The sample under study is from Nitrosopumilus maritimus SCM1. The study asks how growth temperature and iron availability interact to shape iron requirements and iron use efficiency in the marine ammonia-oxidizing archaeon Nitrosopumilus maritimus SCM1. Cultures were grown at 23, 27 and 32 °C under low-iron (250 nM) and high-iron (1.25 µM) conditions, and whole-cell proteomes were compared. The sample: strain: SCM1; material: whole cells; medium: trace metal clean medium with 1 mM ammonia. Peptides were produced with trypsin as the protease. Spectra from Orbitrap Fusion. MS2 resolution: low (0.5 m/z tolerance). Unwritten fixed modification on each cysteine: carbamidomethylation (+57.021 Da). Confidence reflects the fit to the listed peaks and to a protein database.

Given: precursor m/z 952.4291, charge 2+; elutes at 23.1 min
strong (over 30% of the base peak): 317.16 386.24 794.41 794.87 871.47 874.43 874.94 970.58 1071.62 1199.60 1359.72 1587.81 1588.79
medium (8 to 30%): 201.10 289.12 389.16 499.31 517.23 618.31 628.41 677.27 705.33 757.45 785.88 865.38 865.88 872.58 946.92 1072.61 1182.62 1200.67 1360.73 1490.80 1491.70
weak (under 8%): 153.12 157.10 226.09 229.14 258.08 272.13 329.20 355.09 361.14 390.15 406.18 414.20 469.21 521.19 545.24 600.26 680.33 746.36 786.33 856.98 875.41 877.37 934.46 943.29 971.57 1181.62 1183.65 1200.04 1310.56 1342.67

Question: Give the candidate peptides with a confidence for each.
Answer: {"GVCPMCQTVNEEIGGPR": "99%"}

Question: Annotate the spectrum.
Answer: 272.13: y2, 329.20: y3, 386.24: y4, 499.31: y5, 628.41: y6, 757.45: y7, 871.47: y8, 970.58: y9, 1071.62: y10, 1199.60: y11, 1359.72: y12, 680.33: y12^2, 1490.80: y13, 1587.81: y14, 794.41: y14^2, 874.43: y15^2, 317.16: b3, 414.20: b4, 545.24: b5, 705.33: b6, 934.46: b8, 1181.62: y11-18, 1182.62: y11-17, 1342.67: y12-17, 289.12: a3, 517.23: a5, 677.27: a6, 872.58: y8 iso1, 971.57: y9 iso1, 1072.61: y10 iso1, 1183.65: y11-17 iso1, 1360.73: y12 iso1, 1491.70: y13 iso1, 1588.79: y14 iso1

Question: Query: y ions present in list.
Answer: y2, y3, y4, y5, y6, y7, y8, y9, y10, y11, y12, y13, y14 and y15.

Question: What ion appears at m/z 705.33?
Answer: m/z 705.33, ion b6, the first 6 residues (GVCPMC), charge 1+.